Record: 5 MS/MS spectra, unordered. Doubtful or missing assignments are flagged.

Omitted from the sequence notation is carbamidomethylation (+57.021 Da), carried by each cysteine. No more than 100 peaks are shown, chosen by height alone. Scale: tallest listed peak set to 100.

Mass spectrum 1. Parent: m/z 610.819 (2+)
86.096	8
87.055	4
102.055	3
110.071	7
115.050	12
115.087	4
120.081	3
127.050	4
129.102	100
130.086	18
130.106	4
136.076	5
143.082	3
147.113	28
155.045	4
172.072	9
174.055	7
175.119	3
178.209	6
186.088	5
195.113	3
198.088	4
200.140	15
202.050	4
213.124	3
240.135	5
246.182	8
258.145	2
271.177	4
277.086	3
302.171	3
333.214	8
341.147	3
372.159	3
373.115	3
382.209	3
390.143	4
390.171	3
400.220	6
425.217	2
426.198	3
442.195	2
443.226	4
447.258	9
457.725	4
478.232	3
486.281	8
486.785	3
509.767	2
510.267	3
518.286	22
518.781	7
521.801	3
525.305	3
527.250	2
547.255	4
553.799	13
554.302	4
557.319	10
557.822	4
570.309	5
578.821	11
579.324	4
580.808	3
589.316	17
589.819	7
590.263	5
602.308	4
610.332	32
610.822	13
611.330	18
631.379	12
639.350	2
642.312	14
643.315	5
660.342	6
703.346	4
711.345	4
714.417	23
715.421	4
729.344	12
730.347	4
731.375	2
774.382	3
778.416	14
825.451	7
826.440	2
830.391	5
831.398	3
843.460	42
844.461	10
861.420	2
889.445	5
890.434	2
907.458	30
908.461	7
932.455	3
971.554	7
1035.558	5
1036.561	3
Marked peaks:
147.113 → y1 +K
246.182 → y2 +V
333.214 → y3 +S
447.258 → y4 +N
631.379 → y6 +LA
778.416 → y7 +M(ox)
907.458 → y8 +E
1035.558 → y9 +K
553.799 → y10++ +A
129.102 → y1-H2O
130.086 → y1-NH3
714.417 → y7-CH4SO
843.460 → y8-CH4SO
889.445 → y8-H2O
890.434 → y8-NH3
971.554 → y9-CH4SO
509.767 → y9-NH3++
521.801 → y10-CH4SO++
610.332 → p++
372.159 → int EM(ox)L-H2O
390.171 → int EM(ox)L
86.096 → immonium L/I
87.055 → immonium N
102.055 → immonium E
130.106 → y1-H2O M+1
510.267 → y9-NH3++ M+1
554.302 → y10++ M+1
715.421 → y7-CH4SO M+1
844.461 → y8-CH4SO M+1
908.461 → y8 M+1
1036.561 → y9 M+1
Ranked matches:
  (ac)-AAKEM(ox)LANSVK as its M+1 isotope (prob. 0.90)
Protein match: Outer surface protein C (ospC, Q44977)
Position in protein: 187-197
Observed mass: 1219.623 Da (M+1 peak)

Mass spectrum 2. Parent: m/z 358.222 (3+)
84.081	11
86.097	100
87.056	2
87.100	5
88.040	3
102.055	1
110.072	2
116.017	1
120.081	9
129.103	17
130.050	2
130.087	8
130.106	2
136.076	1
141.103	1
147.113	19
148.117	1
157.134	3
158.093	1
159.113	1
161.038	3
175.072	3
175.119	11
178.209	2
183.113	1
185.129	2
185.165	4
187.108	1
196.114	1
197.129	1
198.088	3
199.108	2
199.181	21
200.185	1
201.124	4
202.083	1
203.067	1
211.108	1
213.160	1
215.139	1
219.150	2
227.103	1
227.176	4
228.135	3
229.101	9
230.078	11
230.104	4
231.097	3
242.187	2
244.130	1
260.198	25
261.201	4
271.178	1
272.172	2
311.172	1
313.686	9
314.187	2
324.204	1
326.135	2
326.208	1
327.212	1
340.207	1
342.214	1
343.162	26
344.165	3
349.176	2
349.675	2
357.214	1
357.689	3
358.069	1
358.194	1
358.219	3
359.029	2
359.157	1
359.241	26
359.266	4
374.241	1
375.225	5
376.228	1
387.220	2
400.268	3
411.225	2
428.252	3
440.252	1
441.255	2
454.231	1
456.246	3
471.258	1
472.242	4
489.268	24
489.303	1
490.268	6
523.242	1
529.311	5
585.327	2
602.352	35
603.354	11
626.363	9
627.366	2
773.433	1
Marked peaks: nothing assigned
Ranked matches: no peptide assigned
Observed mass: 1071.644 Da

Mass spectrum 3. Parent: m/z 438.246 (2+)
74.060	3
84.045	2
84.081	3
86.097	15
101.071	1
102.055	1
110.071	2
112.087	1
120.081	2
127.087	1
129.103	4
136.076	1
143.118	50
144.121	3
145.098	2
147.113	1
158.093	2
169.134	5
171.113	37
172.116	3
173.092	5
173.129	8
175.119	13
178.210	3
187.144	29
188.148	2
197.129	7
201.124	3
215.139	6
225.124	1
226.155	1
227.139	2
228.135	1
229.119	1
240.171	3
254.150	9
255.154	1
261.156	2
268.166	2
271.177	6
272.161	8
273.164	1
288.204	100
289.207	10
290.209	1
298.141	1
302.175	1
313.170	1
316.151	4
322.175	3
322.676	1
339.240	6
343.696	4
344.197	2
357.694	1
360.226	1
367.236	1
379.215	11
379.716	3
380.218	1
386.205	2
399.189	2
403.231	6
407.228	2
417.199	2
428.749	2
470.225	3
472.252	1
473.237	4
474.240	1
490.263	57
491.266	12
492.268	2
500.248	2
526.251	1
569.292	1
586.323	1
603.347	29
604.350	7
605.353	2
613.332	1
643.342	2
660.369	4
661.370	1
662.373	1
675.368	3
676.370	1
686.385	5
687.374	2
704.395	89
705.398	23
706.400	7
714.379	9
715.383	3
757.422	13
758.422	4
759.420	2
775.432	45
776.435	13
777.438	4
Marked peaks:
175.119 → y1 +R
288.204 → y2 +L
403.231 → y3 +N(deam)
490.263 → y4 +S
603.347 → y5 +L
302.175 → y5++
158.093 → y1-NH3
271.177 → y2-NH3
386.205 → y3-NH3
472.252 → y4-H2O
473.237 → y4-NH3
586.323 → y5-NH3
298.141 → int DLS-H2O
316.151 → int DLS
86.097 → immonium L/I
112.087 → immonium R-NH3
289.207 → y2 M+1
290.209 → y2 M+2
474.240 → y4-NH3 M+1
491.266 → y4 M+1
492.268 → y4 M+2
604.350 → y5 M+1
605.353 → y5 M+2
Ranked matches:
  (ac)-IDLSN(deam)LR as its M+2 isotope (prob. 0.90)
Observed mass: 874.477 Da (M+2 peak)

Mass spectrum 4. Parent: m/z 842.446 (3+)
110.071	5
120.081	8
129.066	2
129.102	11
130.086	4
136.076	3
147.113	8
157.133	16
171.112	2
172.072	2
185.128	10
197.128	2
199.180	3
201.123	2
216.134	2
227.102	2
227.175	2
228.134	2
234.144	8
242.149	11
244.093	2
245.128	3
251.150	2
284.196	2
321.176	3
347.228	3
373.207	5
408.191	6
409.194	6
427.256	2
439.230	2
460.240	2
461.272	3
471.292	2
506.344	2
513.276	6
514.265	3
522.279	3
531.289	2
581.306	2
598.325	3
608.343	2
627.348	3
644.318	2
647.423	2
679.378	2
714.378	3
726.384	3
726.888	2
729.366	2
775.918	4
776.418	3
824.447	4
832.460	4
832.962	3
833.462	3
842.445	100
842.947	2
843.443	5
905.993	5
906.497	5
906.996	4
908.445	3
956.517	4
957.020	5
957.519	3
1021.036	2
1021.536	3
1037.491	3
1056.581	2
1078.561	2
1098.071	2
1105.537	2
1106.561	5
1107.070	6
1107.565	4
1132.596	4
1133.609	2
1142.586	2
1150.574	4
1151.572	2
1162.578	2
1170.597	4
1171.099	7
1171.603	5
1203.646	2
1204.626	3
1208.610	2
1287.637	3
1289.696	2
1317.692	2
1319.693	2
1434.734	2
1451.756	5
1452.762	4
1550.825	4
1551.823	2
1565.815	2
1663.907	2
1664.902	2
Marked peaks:
147.113 → y1 +K
234.144 → y2 +S
347.228 → y3 +L
461.272 → y4 +N
608.343 → y5 +F
679.378 → y6 +A
1132.596 → y10
1451.756 → y12 +YR
726.384 → y12++
1550.825 → y13 +V
775.918 → y13++
1663.907 → y14 +L
832.460 → y14++
905.993 → y15++ +F
956.517 → y16++ +T
1021.036 → y17++ +E
1106.561 → y19++ +GN
1170.597 → y21++ +GA
185.128 → b2 +AL
242.149 → b3 +G
129.102 → y1-H2O
130.086 → y1-NH3
216.134 → y2-H2O
1434.734 → y12-NH3
1098.071 → y19-NH3++
157.133 → a2
129.066 → int GA
171.112 → int LG
172.072 → int GN
201.123 → int LS
228.134 → int NI
244.093 → int NE
120.081 → immonium F
136.076 → immonium Y
726.888 → y12++ M+1
776.418 → y13++ M+1
832.962 → y14++ M+1
833.462 → y14++ M+2
906.497 → y15++ M+1
906.996 → y15++ M+2
957.020 → y16++ M+1
957.519 → y16++ M+2
1021.536 → y17++ M+1
1107.070 → y19++ M+1
1107.565 → y19++ M+2
1133.609 → y10 M+1
1171.099 → y21++ M+1
1171.603 → y21++ M+2
1452.762 → y12 M+1
1551.823 → y13 M+1
1664.902 → y14 M+1
Ranked matches:
  ALGAGNETFLVYRPNIEAFNLSK as its M+1 isotope (prob. 0.90)
Observed mass: 2524.316 Da (M+1 peak)

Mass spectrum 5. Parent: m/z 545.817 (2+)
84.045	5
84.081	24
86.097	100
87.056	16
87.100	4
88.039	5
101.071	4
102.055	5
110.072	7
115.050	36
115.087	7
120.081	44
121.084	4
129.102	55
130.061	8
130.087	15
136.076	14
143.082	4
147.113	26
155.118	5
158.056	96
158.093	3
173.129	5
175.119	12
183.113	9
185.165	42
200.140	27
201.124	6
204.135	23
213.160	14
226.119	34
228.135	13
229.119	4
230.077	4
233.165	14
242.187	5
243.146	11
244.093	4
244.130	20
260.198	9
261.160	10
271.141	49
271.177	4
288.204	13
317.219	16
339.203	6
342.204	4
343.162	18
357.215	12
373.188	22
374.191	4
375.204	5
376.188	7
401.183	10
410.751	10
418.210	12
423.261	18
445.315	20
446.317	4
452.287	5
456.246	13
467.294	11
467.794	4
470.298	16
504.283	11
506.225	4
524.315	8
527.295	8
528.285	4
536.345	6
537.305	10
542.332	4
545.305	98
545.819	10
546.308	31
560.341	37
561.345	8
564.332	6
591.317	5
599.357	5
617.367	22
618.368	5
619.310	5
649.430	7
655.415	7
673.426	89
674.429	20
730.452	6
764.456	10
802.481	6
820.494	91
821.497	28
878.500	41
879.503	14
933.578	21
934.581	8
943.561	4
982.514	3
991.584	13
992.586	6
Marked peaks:
147.113 → y1 +K
204.135 → y2 +G
317.219 → y3 +I
445.315 → y4 +K
560.341 → y5 +D
673.426 → y6 +L
820.494 → y7 +F
410.751 → y7++
933.578 → y8 +L
467.294 → y8++
129.102 → y1-H2O
130.087 → y1-NH3
542.332 → y5-H2O
655.415 → y6-H2O
802.481 → y7-H2O
537.305 → p-NH3++
545.819 → p++
357.215 → int LDK
376.188 → int FLD
470.298 → int LDKI
504.283 → int FLDK
84.081 → immonium K-NH3
86.097 → immonium L/I
88.039 → immonium D
120.081 → immonium F
87.100 → immonium L/I M+1
121.084 → immonium F M+1
446.317 → y4 M+1
467.794 → y8++ M+1
561.345 → y5 M+1
674.429 → y6 M+1
821.497 → y7 M+1
934.581 → y8 M+1
Ranked matches:
  (ac)-N(deam)LFLDKIGK (prob. 0.65)
  (ac)-NLFLDKIGK as its M+1 isotope (prob. 0.25)
Observed mass: 1089.619 Da

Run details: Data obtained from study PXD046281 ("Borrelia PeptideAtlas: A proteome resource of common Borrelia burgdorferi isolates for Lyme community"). Sample organism: Borreliella burgdorferi. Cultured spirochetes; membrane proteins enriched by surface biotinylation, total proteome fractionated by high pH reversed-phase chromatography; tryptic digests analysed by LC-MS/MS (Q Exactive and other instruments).